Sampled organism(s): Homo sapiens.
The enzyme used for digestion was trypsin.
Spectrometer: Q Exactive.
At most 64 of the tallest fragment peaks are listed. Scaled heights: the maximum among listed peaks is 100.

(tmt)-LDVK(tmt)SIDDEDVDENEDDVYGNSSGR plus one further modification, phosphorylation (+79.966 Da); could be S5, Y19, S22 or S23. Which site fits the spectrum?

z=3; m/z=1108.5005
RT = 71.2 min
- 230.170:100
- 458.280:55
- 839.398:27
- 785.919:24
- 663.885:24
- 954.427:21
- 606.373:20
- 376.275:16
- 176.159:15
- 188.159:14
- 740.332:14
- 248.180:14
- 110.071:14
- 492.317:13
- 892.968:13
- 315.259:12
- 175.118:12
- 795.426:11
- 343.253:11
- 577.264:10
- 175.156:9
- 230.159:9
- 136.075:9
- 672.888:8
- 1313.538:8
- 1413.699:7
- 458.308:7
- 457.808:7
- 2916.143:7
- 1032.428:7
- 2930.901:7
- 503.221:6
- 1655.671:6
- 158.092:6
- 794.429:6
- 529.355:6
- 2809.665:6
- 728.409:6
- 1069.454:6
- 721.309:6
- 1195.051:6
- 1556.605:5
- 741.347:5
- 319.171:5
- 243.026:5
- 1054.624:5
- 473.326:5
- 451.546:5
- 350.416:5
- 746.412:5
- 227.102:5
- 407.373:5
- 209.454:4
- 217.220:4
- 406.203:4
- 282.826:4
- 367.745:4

Agreement with y7 at 740.332, y8 at 839.398 and y9 at 954.427 is found for S5 but not for Y19. When tested against y7 at 740.332, y8 at 839.398 and y9 at 954.427, the placement at S5 holds and the placement at S22 does not. Ion evidence (y7 at 740.332, y8 at 839.398 and y9 at 954.427) fits S5, not S23. Modification site S5, peptide (tmt)-LDVK(tmt)S(ph)IDDEDVDENEDDVYGNSSGR.

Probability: 99%
Matched peaks: 136.075 immonium Y | 158.092 y1-NH3 | 175.118 y1 | 230.170 intact tag | 315.259 a1 | 319.171 y3 | 343.253 b1 | 406.203 y4 | 457.808 b4^2 | 458.280 b2 | 458.308 b4^2+i | 492.317 b5-H3PO4^2 | 503.221 y5-NH3 | 529.355 a3 | 577.264 y6 | 606.373 b7-H3PO4^2 | 663.885 b8-H3PO4^2 | 728.409 b9-H3PO4^2 | 740.332 y7 | 785.919 b10-H3PO4^2 | 839.398 y8 | 892.968 b12-H3PO4^2 | 954.427 y9 | 1069.454 y10 | 1556.605 y14 | 1655.671 y15